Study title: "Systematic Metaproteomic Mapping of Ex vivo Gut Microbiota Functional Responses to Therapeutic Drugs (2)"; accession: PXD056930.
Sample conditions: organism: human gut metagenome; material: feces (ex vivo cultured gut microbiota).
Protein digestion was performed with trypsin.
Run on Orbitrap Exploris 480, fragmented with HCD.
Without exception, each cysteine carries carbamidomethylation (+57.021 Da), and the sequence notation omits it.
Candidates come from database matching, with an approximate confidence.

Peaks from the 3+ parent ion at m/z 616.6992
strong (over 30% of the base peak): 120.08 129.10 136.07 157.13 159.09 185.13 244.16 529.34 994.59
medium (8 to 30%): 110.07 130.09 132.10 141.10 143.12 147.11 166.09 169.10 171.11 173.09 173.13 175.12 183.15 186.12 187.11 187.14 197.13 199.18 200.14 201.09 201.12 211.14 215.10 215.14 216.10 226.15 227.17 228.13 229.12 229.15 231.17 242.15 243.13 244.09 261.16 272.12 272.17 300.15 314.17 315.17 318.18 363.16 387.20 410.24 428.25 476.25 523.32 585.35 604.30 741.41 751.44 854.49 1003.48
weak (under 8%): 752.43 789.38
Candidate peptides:
1. IAELEGKIPALQIIDPK	90%
PTMs: none
Error: -0.6 ppm
Observed mass: 1847.076 Da
Order not fixed by the main ion series: I1-A2, L4-K7, P9-Q12, I13-D15
Ions assigned: y2 (244.16), y1-H2O (129.10), a2 (157.13), b2 (185.13), y9 (994.59), y1 (147.11), b3 (314.17), internal LEG (300.15), internal PALQ (410.24), y2-H2O (226.15), internal LEGK (428.25), b7 (741.41), y5 (585.35), internal PALQI (523.32), y1-NH3 (130.09), b8 (854.49), internal EGK (315.17)